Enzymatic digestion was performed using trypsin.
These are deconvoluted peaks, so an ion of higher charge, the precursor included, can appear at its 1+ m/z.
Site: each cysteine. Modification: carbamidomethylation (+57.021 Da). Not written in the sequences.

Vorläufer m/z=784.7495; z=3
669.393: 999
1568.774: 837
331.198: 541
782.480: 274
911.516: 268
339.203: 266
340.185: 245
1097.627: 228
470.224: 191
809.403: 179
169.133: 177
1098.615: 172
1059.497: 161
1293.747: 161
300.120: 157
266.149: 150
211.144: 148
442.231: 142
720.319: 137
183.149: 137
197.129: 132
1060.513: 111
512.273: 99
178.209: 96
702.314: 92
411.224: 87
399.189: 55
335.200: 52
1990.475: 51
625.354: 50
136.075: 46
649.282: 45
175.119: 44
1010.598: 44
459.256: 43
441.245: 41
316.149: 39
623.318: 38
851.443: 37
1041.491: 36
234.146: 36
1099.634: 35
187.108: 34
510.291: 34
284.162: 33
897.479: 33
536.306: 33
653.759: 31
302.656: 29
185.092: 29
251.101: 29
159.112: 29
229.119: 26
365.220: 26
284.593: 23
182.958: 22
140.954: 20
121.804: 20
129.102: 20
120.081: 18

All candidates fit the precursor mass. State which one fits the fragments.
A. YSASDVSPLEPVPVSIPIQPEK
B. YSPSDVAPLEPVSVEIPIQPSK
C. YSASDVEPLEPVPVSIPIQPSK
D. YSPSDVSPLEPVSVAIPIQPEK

Choose B, YSPSDVAPLEPVSVEIPIQPSK. Matching the b and y ions to the spectrum gives 4 for A, 14 for B, 7 for C and 3 for D.

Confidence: 0.99
Assigned peaks:
669.393: y6+
331.198: y3+
782.480: y7+
911.516: y8+
339.203: internal PIQ
340.185: internal PLE
1097.627: y10+
470.224: internal PSDVA
169.133: internal PV-CO
1059.497: b10+
1293.747: y12+
300.120: internal PSD
266.149: internal PVS-H2O
211.144: internal PL
442.231: y4-NH3+
720.319: b7+
183.149: internal PL-CO
197.129: internal PV
512.273: internal PVSVE
702.314: b7-H2O+
411.224: internal APLE
399.189: internal PSDV
335.200: y6++
625.354: internal PVSVEI
136.075: Y immonium
649.282: b6+
1010.598: y9+
459.256: y4+
441.245: y4-H2O+
316.149: internal SVE
1041.491: b10-H2O+
234.146: y2+
187.108: internal VS
284.162: internal PVS
536.306: internal PLEPV
185.092: internal SP
251.101: b2+
159.112: internal VS-CO
229.119: internal VE
129.102: y1-H2O+